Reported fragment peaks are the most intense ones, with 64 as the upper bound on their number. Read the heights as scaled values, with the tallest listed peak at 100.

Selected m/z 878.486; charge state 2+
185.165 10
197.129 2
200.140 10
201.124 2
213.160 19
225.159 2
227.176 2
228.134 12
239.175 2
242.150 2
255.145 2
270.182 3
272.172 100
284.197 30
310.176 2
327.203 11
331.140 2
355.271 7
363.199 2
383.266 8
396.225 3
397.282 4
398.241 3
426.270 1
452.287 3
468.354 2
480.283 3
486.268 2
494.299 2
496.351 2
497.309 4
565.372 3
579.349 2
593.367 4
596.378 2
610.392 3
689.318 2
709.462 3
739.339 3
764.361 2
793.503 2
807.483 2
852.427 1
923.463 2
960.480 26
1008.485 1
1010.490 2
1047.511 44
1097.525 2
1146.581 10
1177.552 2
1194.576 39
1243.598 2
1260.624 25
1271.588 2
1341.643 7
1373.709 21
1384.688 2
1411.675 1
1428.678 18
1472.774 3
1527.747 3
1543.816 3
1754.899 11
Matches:
- LVAVLNVSPVYDVDPR - very high
Mods: none | Monoisotopic mass: 1754.9567 Da | Share of listed intensity explained: 73%
Fragment assignments: 185.165 [a2]; 197.129 [int PV]; 200.140 [int LN-28]; 213.160 [b2]; 228.134 [int LN]; 255.145 [y2-17]; 270.182 [int VAV]; 272.172 [y2]; 284.197 [b3]; 327.203 [int VLN]; 355.271 [a4]; 383.266 [b4]; 398.241 [int AVLN]; 426.270 [int VLNV]; 468.354 [a5]; 486.268 [y4]; 496.351 [b5]; 593.367 [b6-17]; 610.392 [b6]; 689.318 [int PVYDVD]; 709.462 [b7]; 764.361 [y6]; 960.480 [y8]; 1047.511 [y9]; 1146.581 [y10]; 1243.598 [y11-17]; 1260.624 [y11]; 1373.709 [y12]; 1472.774 [y13]; 1543.816 [y14]

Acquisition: The biological source of the sample is Saccharomyces cerevisiae. Conditions of this sample: material: affinity pull-down eluate. Digestion protease: trypsin. The instrument used was Orbitrap Fusion Lumos. Fragments with a clear isotope pattern were recalculated as singly charged ions.